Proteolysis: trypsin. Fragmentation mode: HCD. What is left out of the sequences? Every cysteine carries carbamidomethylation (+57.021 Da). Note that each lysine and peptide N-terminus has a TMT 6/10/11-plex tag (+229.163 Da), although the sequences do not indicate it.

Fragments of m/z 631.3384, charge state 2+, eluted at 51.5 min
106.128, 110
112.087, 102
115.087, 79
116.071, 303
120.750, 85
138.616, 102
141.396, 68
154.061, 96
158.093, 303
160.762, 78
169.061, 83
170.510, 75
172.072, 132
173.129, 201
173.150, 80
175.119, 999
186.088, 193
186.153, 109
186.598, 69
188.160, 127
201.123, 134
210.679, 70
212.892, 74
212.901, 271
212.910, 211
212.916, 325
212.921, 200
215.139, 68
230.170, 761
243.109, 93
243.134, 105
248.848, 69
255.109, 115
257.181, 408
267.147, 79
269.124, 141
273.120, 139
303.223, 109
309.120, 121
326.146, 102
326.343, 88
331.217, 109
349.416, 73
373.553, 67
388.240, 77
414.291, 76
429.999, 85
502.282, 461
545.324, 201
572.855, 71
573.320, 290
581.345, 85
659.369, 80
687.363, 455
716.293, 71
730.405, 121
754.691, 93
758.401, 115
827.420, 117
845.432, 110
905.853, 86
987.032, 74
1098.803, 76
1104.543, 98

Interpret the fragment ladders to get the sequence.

The 2+ precursor ion, m/z 631.3384, has neutral mass 1260.662 Da.

Start at 1.007 (a proton) and follow the b series from the N-terminus:
b1 331.217: +330.210 = T with the terminal +229.16
b2 388.240: +57.023 = G
b3 502.282: +114.042 = N
b4 573.320: +71.038 = A
b5 687.363: +114.043 = N
b6 758.401: +71.038 = A
b7 845.432: +87.031 = S
Delta (MH+ - H2O - last b): 398.23 = unidentified residues

From these steps alone: TGNANAS{398.23}.

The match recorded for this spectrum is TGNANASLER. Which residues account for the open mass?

398.23: LER, 398.228 by calculation
Calculated mass 1260.663 Da; observed 1260.662 Da.

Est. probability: 99%
What each peak is:
175.12 → y1
331.22 → b1
388.24 → b2
502.28 → b3
573.32 → b4
687.36 → b5
758.40 → b6
845.43 → b7
158.09 → y1-NH3
827.42 → b7-H2O
303.22 → a1
545.32 → a4
659.37 → a5
730.41 → a6
243.11 → GNA internal
255.11 → NAS-H2O internal
273.12 → NAS internal
112.09 → Imm-R-NH3
230.17 → whole tag